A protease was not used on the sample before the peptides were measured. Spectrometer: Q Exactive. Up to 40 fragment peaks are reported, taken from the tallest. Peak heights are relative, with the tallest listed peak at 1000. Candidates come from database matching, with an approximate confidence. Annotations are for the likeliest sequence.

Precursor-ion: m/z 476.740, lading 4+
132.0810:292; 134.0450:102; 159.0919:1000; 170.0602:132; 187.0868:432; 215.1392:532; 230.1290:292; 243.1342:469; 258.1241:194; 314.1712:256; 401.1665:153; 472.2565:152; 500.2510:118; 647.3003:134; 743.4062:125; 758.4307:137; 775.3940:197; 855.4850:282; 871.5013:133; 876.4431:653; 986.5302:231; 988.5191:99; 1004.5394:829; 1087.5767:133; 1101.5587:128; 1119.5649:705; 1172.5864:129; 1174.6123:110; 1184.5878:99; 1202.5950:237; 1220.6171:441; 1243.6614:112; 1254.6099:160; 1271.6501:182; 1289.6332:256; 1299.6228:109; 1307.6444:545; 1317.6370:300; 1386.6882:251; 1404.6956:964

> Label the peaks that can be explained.
134.05 y1 +D | 647.30 y5 | 775.39 y6 +K | 876.44 y7 +T | 1004.54 y8 +K | 1119.56 y9 +D | 1220.62 y10 +T | 1307.64 y11 +S | 1404.70 y12 +P | 243.13 b2 +LE | 314.17 b3 +A | 500.25 b4 +W | 986.53 y8-H2O | 1101.56 y9-H2O | 1202.60 y10-H2O | 1289.63 y11-H2O | 1386.69 y12-H2O | 215.14 a2 | 472.26 a4 | 230.13 int AW-CO | 258.12 int AW | 401.17 int PSTD | 159.09 immonium W

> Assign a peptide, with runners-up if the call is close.
1) LEAWPSTDKTKREEVD [99%]